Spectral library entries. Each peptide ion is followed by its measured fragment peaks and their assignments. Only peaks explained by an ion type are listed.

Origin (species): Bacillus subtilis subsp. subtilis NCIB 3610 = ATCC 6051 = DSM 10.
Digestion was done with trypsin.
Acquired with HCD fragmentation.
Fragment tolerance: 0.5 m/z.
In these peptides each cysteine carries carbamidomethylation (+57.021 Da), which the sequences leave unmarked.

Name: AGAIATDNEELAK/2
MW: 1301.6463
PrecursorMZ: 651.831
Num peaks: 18
218.2 15 y2
285.2 47 a4
313.2 26 b4
331.2 34 y3
356.1 9 a5
442.2 6 y4-H2O
460.2 23 y4 or y8(2+)
589.2 12 y5
703.3 18 y6
818.4 25 y7
819.4 8 y7 isotope
919.4 57 y8
920.4 16 y8 isotope
972.3 14 b10
973.4 10 b10 isotope
990.4 100 y9
991.5 38 y9 isotope
1103.4 6 y10
P(correct): 99%

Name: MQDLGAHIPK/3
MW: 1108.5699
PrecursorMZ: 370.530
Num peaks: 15
226.1 26 y2-H2O
244.2 100 y2
260.1 9 b2
311.9 18 y6(2+)
339.2 8 y3-H2O
340.1 9 y3-NH3
357.2 18 y3
364.8 9 precursor-H2O(3+)
368.4 21 y7(2+) or b7-H2O(2+)
375.2 6 b3
494.2 17 y4
495.1 5 y4 isotope
565.3 5 y5
622.3 33 y6
623.3 10 y6 isotope
P(correct): 99%

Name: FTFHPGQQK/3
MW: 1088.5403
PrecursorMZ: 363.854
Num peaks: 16
221.1 39 a2
249.1 9 b2
257.2 29 y2-H2O
275.2 17 y2
279.4 22 y5(2+)
347.7 32 y6(2+)
368.1 14 a3
386.2 34 y3-NH3
387.1 6 y3-NH3 isotope
421.3 8 y7(2+)
460.2 22 y4
471.8 11 y8(2+)
515.2 7 b4-H2O
557.2 100 y5
558.2 30 y5 isotope
694.3 7 y6
P(correct): 99%